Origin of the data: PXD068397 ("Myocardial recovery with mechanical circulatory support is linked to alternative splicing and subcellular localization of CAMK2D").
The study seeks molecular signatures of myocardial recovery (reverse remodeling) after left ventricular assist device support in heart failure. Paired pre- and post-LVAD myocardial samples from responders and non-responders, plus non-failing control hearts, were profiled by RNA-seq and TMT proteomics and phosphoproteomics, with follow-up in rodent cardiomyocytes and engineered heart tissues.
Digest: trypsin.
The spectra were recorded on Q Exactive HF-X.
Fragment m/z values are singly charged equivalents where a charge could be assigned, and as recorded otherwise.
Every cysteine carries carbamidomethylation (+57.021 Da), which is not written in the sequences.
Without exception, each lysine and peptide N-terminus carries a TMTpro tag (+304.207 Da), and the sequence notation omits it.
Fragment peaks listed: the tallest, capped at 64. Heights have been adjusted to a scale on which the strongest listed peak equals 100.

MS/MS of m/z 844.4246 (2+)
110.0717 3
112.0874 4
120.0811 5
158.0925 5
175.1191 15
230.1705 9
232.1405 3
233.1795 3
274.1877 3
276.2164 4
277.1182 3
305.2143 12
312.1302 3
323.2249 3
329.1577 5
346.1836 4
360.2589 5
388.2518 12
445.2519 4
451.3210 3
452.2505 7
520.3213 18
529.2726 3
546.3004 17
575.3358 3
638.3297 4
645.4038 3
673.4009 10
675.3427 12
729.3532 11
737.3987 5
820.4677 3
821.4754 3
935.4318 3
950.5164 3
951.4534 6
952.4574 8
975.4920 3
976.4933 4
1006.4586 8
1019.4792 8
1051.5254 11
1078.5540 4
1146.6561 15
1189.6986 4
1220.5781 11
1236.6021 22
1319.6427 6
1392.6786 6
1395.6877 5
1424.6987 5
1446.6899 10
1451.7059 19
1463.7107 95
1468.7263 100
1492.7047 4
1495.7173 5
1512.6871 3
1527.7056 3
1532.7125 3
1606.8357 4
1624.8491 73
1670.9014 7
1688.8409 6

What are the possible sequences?
M[+15.9949]WVFEETVNGR
Estimated confidence: 99%

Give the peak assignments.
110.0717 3 ?
112.0874 4 immonium R-NH3
120.0811 5 immonium F
158.0925 5 y1-NH3+
175.1191 15 y1+
230.1705 9 ?
232.1405 3 y2+
233.1795 3 ?
274.1877 3 ?
276.2164 4 ?
277.1182 3 ?
305.2143 12 whole tag
312.1302 3 ?
323.2249 3 ?
329.1577 5 y3-NH3+
346.1836 4 y3+
360.2589 5 ?
388.2518 12 ?
445.2519 4 y4+
451.3210 3 ?
452.2505 7 b1+
520.3213 18 ?
529.2726 3 y5-NH3+
546.3004 17 y5+
575.3358 3 ?
638.3297 4 b2+
645.4038 3 ?
673.4009 10 b3-CH4SO+
675.3427 12 y6+
729.3532 11 ?
737.3987 5 b3+
820.4677 3 b4-CH4SO+
821.4754 3 ?
935.4318 3 ?
950.5164 3 ?
951.4534 6 y8+
952.4574 8 ?
975.4920 3 ?
976.4933 4 ?
1006.4586 8 ?
1019.4792 8 ?
1051.5254 11 ?
1078.5540 4 b6-CH4SO+
1146.6561 15 ?
1189.6986 4 ?
1220.5781 11 ?
1236.6021 22 y10+
1319.6427 6 ?
1392.6786 6 ?
1395.6877 5 ?
1424.6987 5 ?
1446.6899 10 ?
1451.7059 19 ?
1463.7107 95 ?
1468.7263 100 ?
1492.7047 4 ?
1495.7173 5 b10-H2O+
1512.6871 3 ?
1527.7056 3 ?
1532.7125 3 ?
1606.8357 4 ?
1624.8491 73 ?
1670.9014 7 ?
1688.8409 6 ?